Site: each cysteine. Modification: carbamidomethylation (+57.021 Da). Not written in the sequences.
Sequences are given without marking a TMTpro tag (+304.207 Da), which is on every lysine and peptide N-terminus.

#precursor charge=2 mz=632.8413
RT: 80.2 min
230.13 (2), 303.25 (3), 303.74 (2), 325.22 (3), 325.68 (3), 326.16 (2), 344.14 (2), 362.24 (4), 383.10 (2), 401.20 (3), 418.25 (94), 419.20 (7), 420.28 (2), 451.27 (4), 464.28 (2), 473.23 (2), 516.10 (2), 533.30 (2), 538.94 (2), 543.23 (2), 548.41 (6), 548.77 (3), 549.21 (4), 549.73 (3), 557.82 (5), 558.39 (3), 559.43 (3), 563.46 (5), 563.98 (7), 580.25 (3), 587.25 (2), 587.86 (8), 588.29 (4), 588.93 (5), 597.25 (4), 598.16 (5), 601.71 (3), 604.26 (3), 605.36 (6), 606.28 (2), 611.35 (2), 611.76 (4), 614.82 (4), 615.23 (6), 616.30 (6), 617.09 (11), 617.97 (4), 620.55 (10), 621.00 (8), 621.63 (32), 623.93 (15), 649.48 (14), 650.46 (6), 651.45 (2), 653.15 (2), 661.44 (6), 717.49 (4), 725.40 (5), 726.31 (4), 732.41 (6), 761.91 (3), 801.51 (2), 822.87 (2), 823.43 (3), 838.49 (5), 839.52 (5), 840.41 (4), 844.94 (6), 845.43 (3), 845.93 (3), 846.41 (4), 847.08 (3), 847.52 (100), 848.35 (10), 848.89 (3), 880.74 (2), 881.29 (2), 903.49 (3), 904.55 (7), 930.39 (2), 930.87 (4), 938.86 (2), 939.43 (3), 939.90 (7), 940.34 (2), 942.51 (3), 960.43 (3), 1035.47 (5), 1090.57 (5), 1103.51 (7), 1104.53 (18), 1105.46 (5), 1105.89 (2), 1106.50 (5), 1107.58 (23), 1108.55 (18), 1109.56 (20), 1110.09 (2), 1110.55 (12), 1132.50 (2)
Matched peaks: y3+ +GWR 418.25 | y5+ +AD 604.26 | y6+ +L 717.49 | y7+ +W 903.49 | b1+ +G 362.24 | b2+ +W 548.41 | b3+ +L 661.44 | b4+ +A 732.41 | b5+ +D 847.52 | b6+ +G 904.55 | b7+ +W 1090.57 | y3-NH3+ 401.20 | p-H2O++ 623.93 | y3+ iso1 419.20 | b5+ iso1 848.35
Match: GWLADGWR
Match probability: 0.99
Close rivals: none close
Modifications: only the fixed ones; Molecular formula: C53[13C]7H86N14[15N]2O14; Calculated monoisotopic mass: 1263.6685 Da; Share of listed intensity explained: 39%; Cleavages seen: 7 of 7; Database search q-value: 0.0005; Source protein: Transcription-repair-coupling factor (mfd, A0ABY3WYM8); Position in protein: 409-416; Stretches of unproven order: none

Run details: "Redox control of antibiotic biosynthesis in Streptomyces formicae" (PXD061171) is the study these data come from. Taxon: Streptomyces formicae. Conditions of this sample: material: whole-cell biomass; medium: SFM agar; time: 5 days growth. Digestion enzyme: trypsin. The instrument in this experiment was Orbitrap Eclipse; ions were fragmented by CID. Fragment masses are of low resolution, good to about 0.5 m/z.